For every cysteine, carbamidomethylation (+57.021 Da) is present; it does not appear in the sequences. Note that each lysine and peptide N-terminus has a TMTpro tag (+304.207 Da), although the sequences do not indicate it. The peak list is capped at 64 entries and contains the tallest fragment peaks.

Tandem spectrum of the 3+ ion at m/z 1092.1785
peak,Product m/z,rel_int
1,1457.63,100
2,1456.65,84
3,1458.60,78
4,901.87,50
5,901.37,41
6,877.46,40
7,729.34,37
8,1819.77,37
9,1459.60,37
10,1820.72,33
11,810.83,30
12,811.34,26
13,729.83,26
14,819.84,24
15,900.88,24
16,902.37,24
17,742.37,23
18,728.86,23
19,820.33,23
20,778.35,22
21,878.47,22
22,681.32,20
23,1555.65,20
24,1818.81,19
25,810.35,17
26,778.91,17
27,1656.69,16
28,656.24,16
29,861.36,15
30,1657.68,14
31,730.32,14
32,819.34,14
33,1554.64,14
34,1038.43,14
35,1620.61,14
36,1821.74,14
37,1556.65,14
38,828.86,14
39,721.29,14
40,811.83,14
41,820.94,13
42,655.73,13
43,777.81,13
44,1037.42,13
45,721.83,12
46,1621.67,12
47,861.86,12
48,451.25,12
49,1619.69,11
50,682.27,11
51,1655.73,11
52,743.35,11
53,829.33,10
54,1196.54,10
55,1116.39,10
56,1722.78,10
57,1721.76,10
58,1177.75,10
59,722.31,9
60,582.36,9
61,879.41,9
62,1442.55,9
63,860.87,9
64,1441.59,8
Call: DFNPVCGTDMITYPNECTLCMK (confidence 99%)
Mods: only the fixed ones
Chemical formula: C127[13C]14H222N30[15N]4O44S5
Backbone bonds with an ion: 12 of 21
Assignments: 451.25 -> y1; 582.36 -> y2; 742.37 -> y3; 1116.39 -> y6; 1456.65 -> y9; 729.34 -> y9(2+); 1619.69 -> y10; 810.83 -> y10(2+); 861.36 -> y11(2+); 681.32 -> b3; 778.35 -> b4; 877.46 -> b5; 1037.42 -> b6; 1441.59 -> b10; 1554.64 -> b11; 777.81 -> b11(2+); 1655.73 -> b12; 828.86 -> b12(2+); 1818.81 -> b13; 819.34 -> b12-H2O(2+); 901.37 -> b13-H2O(2+); 682.27 -> b3+i; 743.35 -> y3+i; 878.47 -> b5+i; 1442.55 -> b10+i; 1620.61 -> y10+i

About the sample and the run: The sample analysed here came from Macaca mulatta. Recorded for this sample: run type: fraction series; material: seminal fluid; mixed conditions: pre-THC, moderate THC, heavy THC and post-discontinuation samples plus pooled reference. The proteins had been digested by trypsin. Instrument for these spectra: Orbitrap Fusion. Fragment tolerance: 0.5 m/z.